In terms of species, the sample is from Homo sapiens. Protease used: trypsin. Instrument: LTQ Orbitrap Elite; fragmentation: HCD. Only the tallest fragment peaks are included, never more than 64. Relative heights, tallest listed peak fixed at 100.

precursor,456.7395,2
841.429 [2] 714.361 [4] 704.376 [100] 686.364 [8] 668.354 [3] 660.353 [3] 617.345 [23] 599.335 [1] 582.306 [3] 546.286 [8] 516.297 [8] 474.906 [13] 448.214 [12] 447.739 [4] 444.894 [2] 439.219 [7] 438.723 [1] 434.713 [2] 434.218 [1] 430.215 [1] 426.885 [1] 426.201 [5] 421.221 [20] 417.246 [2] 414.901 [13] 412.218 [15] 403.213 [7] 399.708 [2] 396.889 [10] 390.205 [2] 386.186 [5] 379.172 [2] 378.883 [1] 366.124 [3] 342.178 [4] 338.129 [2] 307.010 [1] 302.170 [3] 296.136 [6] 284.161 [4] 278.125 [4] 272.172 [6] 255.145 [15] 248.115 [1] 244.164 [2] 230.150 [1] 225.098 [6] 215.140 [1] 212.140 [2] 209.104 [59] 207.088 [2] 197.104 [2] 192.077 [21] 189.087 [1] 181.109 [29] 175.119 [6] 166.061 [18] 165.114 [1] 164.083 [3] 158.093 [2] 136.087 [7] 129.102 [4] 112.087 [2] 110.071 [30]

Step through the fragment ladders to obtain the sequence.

The neutral mass of the precursor (m/z 456.7395, 2+) is 911.464 Da.

Reading the y ions from the C-terminus, with water plus a proton (19.018) as the start:
y1 175.119: +156.101 = R
y2 272.172: +97.053 = P
y3 403.213: +131.041 = M
y4 516.297: +113.084 = L/I
y5 617.345: +101.048 = T
y6 704.376: +87.031 = S
y7 841.429: +137.053 = H
The last y ion falls 71.04 short of MH+, which corresponds to A

b ions: N-terminus first, starting mass one proton (1.007):
b2 209.104: +208.097 = a gap (could be A + H, in either order)
b3 296.136: +87.032 = S

The peptide in the match is AHSTIMPR, at 911.465 Da by calculation. The ladders do not distinguish L from I.

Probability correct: 99%
Peaks accounted for: {"110.071": "imm H", "112.087": "imm R-NH3", "158.093": "y1-NH3", "175.119": "y1", "181.109": "a2", "189.087": "internal-ST", "197.104": "internal-HS-CO", "207.088": "internal-HS-H2O", "209.104": "b2", "215.140": "internal-TI", "225.098": "internal-HS", "255.145": "y2-NH3", "272.172": "y2", "278.125": "b3-H2O", "284.161": "internal-STI-H2O", "296.136": "b3", "302.170": "internal-STI", "379.172": "b4-H2O", "386.186": "y3-NH3", "403.213": "y3", "412.218": "y7-H2O++", "421.221": "y7++", "447.739": "precursor-H2O++", "516.297": "y4", "599.335": "y5-H2O", "617.345": "y5", "686.364": "y6-H2O", "704.376": "y6", "841.429": "y7"}